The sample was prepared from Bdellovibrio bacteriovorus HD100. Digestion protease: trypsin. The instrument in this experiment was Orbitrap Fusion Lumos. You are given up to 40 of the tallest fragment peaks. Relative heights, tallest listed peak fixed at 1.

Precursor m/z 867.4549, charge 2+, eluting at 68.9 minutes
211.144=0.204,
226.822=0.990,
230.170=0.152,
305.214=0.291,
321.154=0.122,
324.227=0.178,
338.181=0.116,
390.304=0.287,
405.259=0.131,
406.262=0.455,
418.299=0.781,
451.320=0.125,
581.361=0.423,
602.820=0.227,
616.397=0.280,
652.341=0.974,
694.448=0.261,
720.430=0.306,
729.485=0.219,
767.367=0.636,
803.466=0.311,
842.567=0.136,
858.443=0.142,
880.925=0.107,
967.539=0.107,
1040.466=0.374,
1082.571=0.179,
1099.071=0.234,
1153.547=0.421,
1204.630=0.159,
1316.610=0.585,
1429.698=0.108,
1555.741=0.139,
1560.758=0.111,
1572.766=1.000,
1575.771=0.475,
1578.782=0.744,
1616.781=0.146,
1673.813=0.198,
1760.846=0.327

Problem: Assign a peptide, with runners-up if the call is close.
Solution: (tmtpro)-LYIGTDDNSLYR 99%

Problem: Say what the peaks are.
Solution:
m/z 338.181: y2
m/z 652.341: y5
m/z 767.367: y6
m/z 1040.466: y9
m/z 1153.547: y10
m/z 1316.610: y11
m/z 418.299: b1
m/z 581.361: b2
m/z 694.448: b3
m/z 967.539: b6
m/z 1082.571: b7
m/z 321.154: y2-NH3
m/z 390.304: a1
m/z 858.443: parent-H2O^2
m/z 305.214: tag ion
Probably co-isolated: (tmtpro)-TPLIISGPAEDSSEMYK(tmtpro)R (3+, m/z 868.14): b3 616.397, b4 729.485, b5 842.567, y7 1204.630, y11 1616.781, y12 1673.813, y13 1760.846